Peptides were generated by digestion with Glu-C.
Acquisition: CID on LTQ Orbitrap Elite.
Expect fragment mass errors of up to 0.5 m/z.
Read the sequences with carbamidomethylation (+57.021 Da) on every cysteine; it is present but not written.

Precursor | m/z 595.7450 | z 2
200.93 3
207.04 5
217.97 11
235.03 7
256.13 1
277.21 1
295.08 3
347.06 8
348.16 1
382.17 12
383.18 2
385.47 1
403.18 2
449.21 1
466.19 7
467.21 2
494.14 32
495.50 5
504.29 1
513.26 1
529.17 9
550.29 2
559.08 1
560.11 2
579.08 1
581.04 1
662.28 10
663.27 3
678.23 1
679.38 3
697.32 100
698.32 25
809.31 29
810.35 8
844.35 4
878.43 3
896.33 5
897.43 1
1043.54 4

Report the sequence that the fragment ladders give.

Taking the precursor at m/z 595.7450 with its charge of 2+, we get a neutral mass of 1189.475 Da.

From a start of water plus a proton (19.018), the y ions read from the C-terminal end:
y2 295.08: +276.06 = a gap that may be E + F, or E + M(+15.99), or L/I + Y (this step gives no order)
y3 382.17: +87.09 = S
y4 529.17: +147.00 = F
y6 697.32: +168.15 = a gap that may be A + P (this step gives no order)
y7 844.35: +147.03 = F
From the final y ion to the full peptide (MH+): 346.13 = a gap that may be C(+57.02) + W (this step gives no order)

Take a proton (1.007) as the start and read the b series from the N-terminus:
b2 217.97: +216.96 = a gap that may be C(+57.02) + G (this step gives no order)
b3 347.06: +129.09 = E
b4 494.14: +147.08 = F
b6 662.28: +168.14 = a gap that may be A + P (this step gives no order)
b7 809.31: +147.03 = F
b8 896.33: +87.02 = S
b9 1043.54: +147.21 = F
MH+ - H2O - last b ion: 128.93 = E

Putting the steps together: <gap 216.96>EF<gap 168.14>FSFE. This is not a full sequence.

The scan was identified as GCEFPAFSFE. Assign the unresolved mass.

216.96: GC[Carbamidomethyl], 217.052 by calculation
168.14: PA, 168.090 by calculation
Peptide mass: 1189.475 Da (calculated).

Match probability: 99%
Ions assigned: b2 (217.97) | y2 (295.08) | b3 (347.06) | y3 (382.17) | y3 isotope (383.18) | a4 (466.19) | b4 (494.14) | y4 (529.17) | b6 (662.28) | b6 isotope (663.27) | y6-H2O (679.38) | y6 (697.32) | y6 isotope (698.32) | b7 (809.31) | b7 isotope (810.35) | y7 (844.35) | b8-H2O (878.43) | b8 (896.33) | b8 isotope (897.43) | b9 (1043.54)